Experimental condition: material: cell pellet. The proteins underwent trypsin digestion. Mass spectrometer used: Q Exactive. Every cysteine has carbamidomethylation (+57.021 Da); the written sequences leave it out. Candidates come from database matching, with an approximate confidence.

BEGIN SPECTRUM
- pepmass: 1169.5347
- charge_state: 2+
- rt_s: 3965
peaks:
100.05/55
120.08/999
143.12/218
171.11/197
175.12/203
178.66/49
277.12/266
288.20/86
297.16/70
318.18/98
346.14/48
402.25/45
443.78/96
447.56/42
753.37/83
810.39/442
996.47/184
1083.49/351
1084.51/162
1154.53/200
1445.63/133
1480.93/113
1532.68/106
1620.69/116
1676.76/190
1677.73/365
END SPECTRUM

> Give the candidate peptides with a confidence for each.
AVFESGAGSSGSFASWGMGYNIR
Certainty: secure, 99%

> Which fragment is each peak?
immonium F	120.08
y7	810.39
y9	1083.49
int FE	277.12
a2	143.12
y1	175.12
y10	1154.53
b2	171.11
y16	1676.76
y8	996.47
y14	1532.68
b3	318.18
y2	288.20
y6	753.37
y3	402.25

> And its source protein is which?
DUF4105 domain-containing protein (TPHV1_310011, A0A0B7GXR2, Treponema phagedenis), residues 82 to 104.

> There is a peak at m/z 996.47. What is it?
What appears at m/z 996.47 is y8, namely the last 8 residues (WGMGYNIR), charge 1+.